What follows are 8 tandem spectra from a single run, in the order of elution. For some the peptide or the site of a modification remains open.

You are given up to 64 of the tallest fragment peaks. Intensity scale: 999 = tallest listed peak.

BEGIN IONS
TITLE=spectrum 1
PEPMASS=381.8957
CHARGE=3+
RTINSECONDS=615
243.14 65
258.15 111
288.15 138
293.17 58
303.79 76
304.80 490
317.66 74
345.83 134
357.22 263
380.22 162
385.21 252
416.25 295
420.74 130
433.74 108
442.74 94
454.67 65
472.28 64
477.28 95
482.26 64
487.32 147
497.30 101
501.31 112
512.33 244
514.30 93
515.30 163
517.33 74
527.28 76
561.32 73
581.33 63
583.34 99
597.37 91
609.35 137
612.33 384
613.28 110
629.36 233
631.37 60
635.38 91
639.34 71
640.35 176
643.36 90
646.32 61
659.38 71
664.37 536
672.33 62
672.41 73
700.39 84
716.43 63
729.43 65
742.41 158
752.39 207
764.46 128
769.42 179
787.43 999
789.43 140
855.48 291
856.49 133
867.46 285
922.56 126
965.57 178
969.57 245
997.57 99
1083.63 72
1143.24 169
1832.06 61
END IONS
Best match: RMKVQGSPLK (high)
Peak assignments: 258.15 is b4++ | 288.15 is b2 | 385.21 is b7-H2O++ | 416.25 is b3 | 433.74 is b8-H2O++ | 442.74 is b8++ | 487.32 is a4 | 497.30 is b4-H2O | 501.31 is y5 | 515.30 is b4 | 612.33 is y6-NH3 | 629.36 is y6 | 643.36 is b5 | 700.39 is b6 | 769.42 is b7-H2O | 787.43 is b7 | 867.46 is b8-NH3 | 969.57 is y9-H2O | 997.57 is b9

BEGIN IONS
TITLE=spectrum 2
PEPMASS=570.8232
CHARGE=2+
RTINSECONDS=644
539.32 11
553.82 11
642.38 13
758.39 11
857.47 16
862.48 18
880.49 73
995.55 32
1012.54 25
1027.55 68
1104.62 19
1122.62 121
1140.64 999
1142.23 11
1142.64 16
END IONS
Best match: LFTHKMVHK (fairly high)
Peak assignments: 642.38 is y5 | 857.47 is b7 | 880.49 is y7 | 1027.55 is y8 | 1140.64 is p

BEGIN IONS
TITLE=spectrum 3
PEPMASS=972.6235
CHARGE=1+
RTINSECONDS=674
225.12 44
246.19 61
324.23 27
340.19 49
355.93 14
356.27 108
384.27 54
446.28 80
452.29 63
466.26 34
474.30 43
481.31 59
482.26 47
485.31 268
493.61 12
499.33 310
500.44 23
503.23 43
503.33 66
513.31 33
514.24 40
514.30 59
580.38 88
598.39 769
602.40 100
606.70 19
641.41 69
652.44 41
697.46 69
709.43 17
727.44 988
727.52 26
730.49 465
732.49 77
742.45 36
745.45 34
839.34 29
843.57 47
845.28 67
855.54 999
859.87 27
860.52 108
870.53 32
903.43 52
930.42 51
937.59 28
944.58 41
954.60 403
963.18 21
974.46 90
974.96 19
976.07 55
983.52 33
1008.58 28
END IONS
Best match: LEKKVEKV (high)
Peak assignments: 246.19 is y2 | 356.27 is int(KKV) | 474.30 is y4 | 481.31 is b4-H2O | 485.31 is int(EKKV) | 499.33 is b4 | 580.38 is b5-H2O | 598.39 is b5 | 602.40 is y5 | 709.43 is b6-H2O | 727.44 is b6 | 730.49 is y6 | 855.54 is b7 | 954.60 is p-H2O

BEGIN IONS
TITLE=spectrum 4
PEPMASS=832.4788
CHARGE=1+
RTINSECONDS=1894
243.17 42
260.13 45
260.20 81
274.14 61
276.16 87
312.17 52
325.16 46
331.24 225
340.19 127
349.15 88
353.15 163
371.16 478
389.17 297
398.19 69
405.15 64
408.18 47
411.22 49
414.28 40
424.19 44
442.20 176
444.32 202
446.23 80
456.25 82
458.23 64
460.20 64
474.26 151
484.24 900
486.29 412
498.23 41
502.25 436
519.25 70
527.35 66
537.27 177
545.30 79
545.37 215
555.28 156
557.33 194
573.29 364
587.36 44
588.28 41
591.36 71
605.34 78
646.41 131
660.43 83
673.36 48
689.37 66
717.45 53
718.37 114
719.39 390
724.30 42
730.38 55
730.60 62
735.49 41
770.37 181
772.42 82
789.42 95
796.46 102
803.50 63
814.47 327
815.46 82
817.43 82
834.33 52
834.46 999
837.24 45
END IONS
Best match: DATTIAKI (fairly high); DATTAIIK (very low)
More than one peptide fits the precursor and some of the fragments.
Peak assignments, taking the likeliest candidate: 260.13 is a3 | 260.20 is y2 | 274.14 is int(ATT) | 331.24 is y3 | 371.16 is b4-H2O | 389.17 is b4 | 414.28 is int(TIAK) | 444.32 is y4 | 474.26 is a5 | 484.24 is b5-H2O | 502.25 is b5 | 527.35 is y5-H2O | 545.30 is a6 | 545.37 is y5 | 555.28 is b6-H2O | 573.29 is b6 | 646.41 is y6 | 717.45 is y7 | 814.47 is p-H2O | 815.46 is p-NH3

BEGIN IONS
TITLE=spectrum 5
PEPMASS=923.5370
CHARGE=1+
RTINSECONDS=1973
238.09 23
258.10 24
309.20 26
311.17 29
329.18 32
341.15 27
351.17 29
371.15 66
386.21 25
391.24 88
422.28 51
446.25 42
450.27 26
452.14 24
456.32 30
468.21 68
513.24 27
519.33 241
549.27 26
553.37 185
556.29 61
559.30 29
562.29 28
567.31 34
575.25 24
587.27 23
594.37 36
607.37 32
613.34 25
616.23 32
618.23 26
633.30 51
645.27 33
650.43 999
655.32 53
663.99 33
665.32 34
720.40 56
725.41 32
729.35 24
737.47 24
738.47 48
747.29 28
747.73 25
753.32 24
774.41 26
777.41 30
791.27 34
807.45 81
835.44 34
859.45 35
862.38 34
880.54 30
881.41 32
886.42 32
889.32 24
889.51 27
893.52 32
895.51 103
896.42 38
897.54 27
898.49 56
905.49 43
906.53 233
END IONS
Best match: DASPPPVKI (fairly high)
Peak assignments: 371.15 is b4 | 391.24 is int(PPPV) | 422.28 is int(PPVK) | 456.32 is y4 | 468.21 is b5 | 519.33 is int(PPPVK) | 553.37 is y5 | 650.43 is y6 | 774.41 is b8-H2O

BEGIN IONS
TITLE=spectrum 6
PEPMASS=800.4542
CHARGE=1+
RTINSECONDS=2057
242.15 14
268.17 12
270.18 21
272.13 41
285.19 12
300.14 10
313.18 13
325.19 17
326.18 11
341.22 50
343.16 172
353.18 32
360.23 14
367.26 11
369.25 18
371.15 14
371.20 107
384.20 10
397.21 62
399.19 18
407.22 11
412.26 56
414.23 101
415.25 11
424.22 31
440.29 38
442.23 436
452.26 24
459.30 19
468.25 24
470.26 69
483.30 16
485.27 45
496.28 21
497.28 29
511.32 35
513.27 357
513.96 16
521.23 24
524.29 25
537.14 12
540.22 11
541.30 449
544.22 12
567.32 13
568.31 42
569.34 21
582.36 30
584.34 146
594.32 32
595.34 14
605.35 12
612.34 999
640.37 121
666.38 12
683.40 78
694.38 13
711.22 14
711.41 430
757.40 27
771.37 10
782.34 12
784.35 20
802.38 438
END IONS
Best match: AEAAVVAVA (medium); LQEAAVVA (very low)
More than one peptide fits the precursor and some of the fragments.
Peak assignments, taking the likeliest candidate: 242.15 is y3-H2O | 270.18 is int(AVV) | 272.13 is b3 | 341.22 is y4-H2O | 343.16 is b4 | 369.25 is int(VVAV) | 371.20 is int(EAAV) | 414.23 is a5 | 424.22 is b5-H2O | 442.23 is b5 | 541.30 is b6 | 584.34 is a7 | 594.32 is b7-H2O | 612.34 is b7 | 683.40 is a8 | 711.41 is b8

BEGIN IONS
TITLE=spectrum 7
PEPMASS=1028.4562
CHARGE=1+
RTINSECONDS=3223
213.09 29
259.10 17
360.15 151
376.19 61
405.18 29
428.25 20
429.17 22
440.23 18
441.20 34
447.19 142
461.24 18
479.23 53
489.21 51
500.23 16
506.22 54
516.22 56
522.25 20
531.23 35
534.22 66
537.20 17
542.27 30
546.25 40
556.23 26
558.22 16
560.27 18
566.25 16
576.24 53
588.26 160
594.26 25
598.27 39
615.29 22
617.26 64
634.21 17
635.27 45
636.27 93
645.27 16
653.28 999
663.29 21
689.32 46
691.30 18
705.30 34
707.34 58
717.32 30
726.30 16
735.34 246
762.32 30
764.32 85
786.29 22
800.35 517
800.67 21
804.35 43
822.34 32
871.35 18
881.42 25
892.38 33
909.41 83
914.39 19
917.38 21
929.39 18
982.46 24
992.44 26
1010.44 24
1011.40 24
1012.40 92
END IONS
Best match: VEFPDFSST (high)
Peak assignments: 213.09 is int(PD) | 360.15 is int(FPD) | 376.19 is b3 | 441.20 is y4 | 447.19 is int(PDFS) | 534.22 is int(PDFSS) | 556.23 is y5 | 560.27 is a5 | 588.26 is b5 | 635.27 is y6-H2O | 653.28 is y6 | 707.34 is a6 | 717.32 is b6-H2O | 735.34 is b6 | 800.35 is y7 | 804.35 is b7-H2O | 881.42 is a8 | 909.41 is b8 | 929.39 is y8 | 1010.44 is p-H2O

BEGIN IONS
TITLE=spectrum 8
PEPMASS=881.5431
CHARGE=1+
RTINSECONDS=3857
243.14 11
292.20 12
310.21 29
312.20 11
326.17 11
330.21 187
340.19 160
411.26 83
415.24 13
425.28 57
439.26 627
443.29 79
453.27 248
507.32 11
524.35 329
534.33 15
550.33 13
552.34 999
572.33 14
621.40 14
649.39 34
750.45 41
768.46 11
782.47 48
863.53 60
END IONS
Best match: VPIEIPTI (high)
Peak assignments: 243.14 is int(IE) | 310.21 is b3 | 312.20 is y3-H2O | 330.21 is y3 | 340.19 is int(PIE) | 411.26 is a4 | 425.28 is y4-H2O | 439.26 is b4 | 443.29 is y4 | 453.27 is int(PIEI) | 524.35 is a5 | 534.33 is b5-H2O | 550.33 is int(PIEIP) | 552.34 is b5 | 572.33 is y5 | 621.40 is a6 | 649.39 is b6 | 750.45 is b7 | 782.47 is y7 | 863.53 is p-H2O

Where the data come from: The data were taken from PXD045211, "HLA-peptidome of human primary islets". The analysed material came from Homo sapiens. Recorded for this sample: material: pancreatic islets; clinical group: non-diabetic donor; treatment: none (untreated); extract: HLA class I-bound peptides (W6/32 immunoprecipitation). Was there a digestion step? No, the peptides were measured without protease treatment. Note that the instrument was timsTOF SCP.